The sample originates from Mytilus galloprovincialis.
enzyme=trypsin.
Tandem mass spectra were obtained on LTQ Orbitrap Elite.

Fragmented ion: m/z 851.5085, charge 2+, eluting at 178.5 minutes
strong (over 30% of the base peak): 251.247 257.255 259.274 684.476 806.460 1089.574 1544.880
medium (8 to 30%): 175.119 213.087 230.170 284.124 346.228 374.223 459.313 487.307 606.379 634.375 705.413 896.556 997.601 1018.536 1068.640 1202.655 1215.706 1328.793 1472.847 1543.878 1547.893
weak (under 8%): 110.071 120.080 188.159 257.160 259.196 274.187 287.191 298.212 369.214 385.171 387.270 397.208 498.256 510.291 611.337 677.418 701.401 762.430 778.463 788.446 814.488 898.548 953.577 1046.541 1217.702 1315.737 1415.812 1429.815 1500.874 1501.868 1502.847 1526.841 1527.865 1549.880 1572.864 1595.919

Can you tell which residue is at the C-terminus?
R = arginine.

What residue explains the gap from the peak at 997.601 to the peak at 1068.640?
It works out to 71.039, which fits alanine (A) (residue mass 71.037).

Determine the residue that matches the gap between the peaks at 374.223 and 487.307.
The interval measures 113.084 and matches leucine or isoleucine (L/I), residue mass 113.084.

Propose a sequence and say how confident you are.
[TMT6plex]-GSIFATPDAIIIVR (0.99)

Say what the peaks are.
imm. F (120.080), y1 (175.119), PD internal (213.087), whole tag (230.170), y2-NH3 (257.160), a1 (259.196), y2 (274.187), PDA internal (284.124), b1 (287.191), AII internal (298.212), a2 (346.228), b2 (374.223), ATPD internal (385.171), y3 (387.270), PDAI internal (397.208), a3 (459.313), b3 (487.307), PDAII internal (510.291), a4 (606.379), b4 (634.375), a5 (677.418), y6 (684.476), b5 (705.413), a6 (778.463), b6-H2O (788.446), b6 (806.460), y8 (896.556), y9 (997.601), b8 (1018.536), y10 (1068.640), b9 (1089.574), b10 (1202.655), y11 (1215.706), b11 (1315.737), y12 (1328.793), y13 (1415.812)